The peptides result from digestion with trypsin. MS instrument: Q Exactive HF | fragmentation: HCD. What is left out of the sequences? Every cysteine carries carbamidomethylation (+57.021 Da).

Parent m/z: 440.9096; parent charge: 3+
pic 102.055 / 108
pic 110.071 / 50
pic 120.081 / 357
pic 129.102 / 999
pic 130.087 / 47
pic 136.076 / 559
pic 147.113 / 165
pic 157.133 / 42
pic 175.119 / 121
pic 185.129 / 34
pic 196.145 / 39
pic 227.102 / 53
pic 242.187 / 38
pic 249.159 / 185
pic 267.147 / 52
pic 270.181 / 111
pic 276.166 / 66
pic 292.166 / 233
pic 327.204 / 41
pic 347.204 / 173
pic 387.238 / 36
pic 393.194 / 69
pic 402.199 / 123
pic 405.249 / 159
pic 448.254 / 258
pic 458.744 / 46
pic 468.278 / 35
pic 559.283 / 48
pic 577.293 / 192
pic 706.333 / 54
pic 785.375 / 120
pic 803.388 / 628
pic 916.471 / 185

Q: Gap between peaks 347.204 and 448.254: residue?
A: Observed difference: 101.050. Matching residue: threonine (T). Residue mass: 101.048.

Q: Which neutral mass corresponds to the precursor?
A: The value is 1319.707 Da, the product of (m/z − 1.00728) and 3.

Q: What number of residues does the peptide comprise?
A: Peptide length = 11 residues.

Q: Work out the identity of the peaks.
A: {"y1 +R": 175.119, "y2 +T": 276.166, "y3 +A": 347.204, "y4 +T": 448.254, "y5 +E": 577.293, "y6 +E": 706.333, "y7 +P": 803.388, "y7^2": 402.199, "y8 +L": 916.471, "y8^2": 458.744, "b3 +LYK": 405.249, "y5-H2O": 559.283, "y7-H2O": 785.375, "y7-H2O^2": 393.194, "b3-H2O": 387.238, "a2": 249.159, "internal-PE": 227.102, "internal-KL": 242.187, "internal-YK": 292.166, "internal-KLPE": 468.278, "imm E": 102.055, "imm Y": 136.076}

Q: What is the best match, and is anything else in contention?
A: LYKLPEETATR
Match confidence: high, 99%
Competing matches: none

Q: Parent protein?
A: Probable glycylpeptide N-tetradecanoyltransferase (nmt-1, P46548), residues 279 to 289.

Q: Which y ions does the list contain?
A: y1, y2, y3, y4, y5, y6, y7 and y8.

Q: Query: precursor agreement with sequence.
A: The m/z calculates to 440.9101, so the error is -1.2 ppm.